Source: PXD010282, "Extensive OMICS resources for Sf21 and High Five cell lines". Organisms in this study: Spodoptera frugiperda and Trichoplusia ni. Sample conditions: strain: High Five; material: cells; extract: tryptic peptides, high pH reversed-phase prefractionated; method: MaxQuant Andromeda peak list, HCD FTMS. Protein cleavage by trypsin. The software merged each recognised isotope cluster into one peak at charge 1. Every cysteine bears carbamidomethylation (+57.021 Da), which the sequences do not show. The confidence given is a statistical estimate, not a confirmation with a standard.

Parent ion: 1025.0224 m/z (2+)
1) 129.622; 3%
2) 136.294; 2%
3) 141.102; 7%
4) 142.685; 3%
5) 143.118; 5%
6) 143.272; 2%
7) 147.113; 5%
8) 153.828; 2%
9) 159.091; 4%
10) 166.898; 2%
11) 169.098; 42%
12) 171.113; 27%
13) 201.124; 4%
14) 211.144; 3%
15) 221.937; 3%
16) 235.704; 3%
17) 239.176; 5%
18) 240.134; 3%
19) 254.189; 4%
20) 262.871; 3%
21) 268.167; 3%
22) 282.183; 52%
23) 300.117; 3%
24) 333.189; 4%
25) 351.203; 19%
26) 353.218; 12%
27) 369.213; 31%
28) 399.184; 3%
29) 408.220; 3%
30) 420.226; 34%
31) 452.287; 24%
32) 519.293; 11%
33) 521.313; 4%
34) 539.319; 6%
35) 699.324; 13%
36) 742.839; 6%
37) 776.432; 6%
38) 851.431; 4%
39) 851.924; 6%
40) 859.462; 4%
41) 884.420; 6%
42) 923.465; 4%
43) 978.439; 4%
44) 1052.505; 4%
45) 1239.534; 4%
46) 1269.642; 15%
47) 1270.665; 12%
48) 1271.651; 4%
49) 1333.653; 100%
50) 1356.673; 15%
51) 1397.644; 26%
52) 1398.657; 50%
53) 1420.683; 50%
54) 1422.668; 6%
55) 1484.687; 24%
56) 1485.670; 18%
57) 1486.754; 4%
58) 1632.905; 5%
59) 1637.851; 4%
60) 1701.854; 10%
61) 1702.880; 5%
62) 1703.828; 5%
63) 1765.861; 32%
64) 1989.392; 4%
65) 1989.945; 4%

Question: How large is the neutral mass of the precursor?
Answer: Evaluating 2 × (m/z − 1.00728) gives 2048.030 Da.

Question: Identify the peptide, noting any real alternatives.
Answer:
1. VALPALSPTM(ox)EM(ox)GSIVSWK, probability 99%

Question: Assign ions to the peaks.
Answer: 147.113 is y1; 333.189 is y2; 420.226 is y3; 519.293 is y4; 776.432 is y7; 923.465 is y8; 1052.505 is y9; 1397.644 is y12; 699.324 is y12^2; 1484.687 is y13; 742.839 is y13^2; 1765.861 is y16; 171.113 is b2; 452.287 is b5; 859.462 is y8-CH4SO; 1333.653 is y12-CH4SO; 1420.683 is y13-CH4SO; 1701.854 is y16-CH4SO; 143.118 is a2; 282.183 is internal ALP; 353.218 is internal ALPA; 369.213 is internal PALS; 159.091 is immonium W

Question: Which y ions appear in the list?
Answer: y1, y2, y3, y4, y7, y8, y9, y12, y13 and y16.

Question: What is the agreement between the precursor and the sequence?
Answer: We calculate m/z 1025.0234, so the error is -1.0 ppm.